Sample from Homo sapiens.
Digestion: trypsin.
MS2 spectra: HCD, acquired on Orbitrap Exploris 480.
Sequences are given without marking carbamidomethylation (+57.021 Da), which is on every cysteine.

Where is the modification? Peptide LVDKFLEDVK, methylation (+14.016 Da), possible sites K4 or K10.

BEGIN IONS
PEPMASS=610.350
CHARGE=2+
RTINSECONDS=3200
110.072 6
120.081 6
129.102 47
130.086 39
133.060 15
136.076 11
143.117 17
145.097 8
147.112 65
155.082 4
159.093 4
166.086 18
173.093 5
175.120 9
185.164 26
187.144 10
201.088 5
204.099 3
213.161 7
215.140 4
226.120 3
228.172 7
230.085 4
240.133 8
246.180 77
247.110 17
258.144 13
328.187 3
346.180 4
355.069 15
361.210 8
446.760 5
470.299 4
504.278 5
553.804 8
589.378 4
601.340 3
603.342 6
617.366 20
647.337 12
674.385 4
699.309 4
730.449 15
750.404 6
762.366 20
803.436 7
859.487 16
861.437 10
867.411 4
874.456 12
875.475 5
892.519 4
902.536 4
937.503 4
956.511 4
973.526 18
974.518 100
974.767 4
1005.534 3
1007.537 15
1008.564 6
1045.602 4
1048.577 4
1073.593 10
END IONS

The modified residue is K4: LVDK(+14.02)FLEDVK. Agreement with y1 at 147.112, y2 at 246.180 and b8 at 974.518 is found for K4 but not for K10.

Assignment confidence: 90%
Assignments: 147.112 (y1), 246.180 (y2), 361.210 (y3), 603.342 (y5), 750.404 (y6), 892.519 (y7), 446.760 (y7 2+), 1007.537 (y8), 504.278 (y8 2+), 553.804 (y9 2+), 213.161 (b2), 328.187 (b3), 470.299 (b4), 617.366 (b5), 730.449 (b6), 859.487 (b7), 974.518 (b8), 1073.593 (b9), 129.102 (y1-H2O), 130.086 (y1-NH3), 228.172 (y2-H2O), 875.475 (y7-NH3), 956.511 (b8-H2O), 185.164 (a2), 601.340 (precursor-H2O 2+), 258.144 (int DK(+14.02)), 120.081 (Imm-F)